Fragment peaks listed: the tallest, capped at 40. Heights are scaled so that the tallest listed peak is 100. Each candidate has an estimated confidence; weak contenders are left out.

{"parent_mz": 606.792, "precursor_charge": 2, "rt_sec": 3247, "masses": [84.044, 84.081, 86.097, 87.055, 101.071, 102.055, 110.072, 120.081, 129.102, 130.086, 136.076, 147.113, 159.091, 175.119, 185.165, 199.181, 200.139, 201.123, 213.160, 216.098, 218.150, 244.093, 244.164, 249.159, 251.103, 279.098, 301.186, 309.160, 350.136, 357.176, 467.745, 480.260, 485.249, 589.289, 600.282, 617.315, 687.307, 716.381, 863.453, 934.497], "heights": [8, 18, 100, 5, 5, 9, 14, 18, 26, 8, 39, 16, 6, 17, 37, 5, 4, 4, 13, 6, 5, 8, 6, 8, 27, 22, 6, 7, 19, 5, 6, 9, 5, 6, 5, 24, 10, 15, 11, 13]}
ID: DYAFVHFASR
ID confidence: firm
Elemental formula: C57H77N15O15 | Calculated monoisotopic mass: 1211.5724 Da | Backbone bonds with an ion: 6 of 9 | Precursor neutral mass: 1211.569 Da
Assignments: 136.076 immonium Y | 251.103 a2+ | 617.315 y5+ | 279.098 b2+ | 350.136 b3+ | 120.081 immonium F | 175.119 y1+ | 716.381 y6+ | 110.072 immonium H | 934.497 y8+ | 863.453 y7+ | 480.260 y4+ | 309.160 y5++ | 467.745 y8++ | 600.282 y5-NH3+

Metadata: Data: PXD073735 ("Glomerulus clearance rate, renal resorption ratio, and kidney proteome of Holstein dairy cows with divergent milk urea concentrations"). The specimen is from Bos taurus. Conditions of this sample: strain: German Holstein; material: kidney cortex and medulla; medium: total mixed ration, 15% crude protein. The digesting enzyme was trypsin. Instrument used: Q Exactive HF.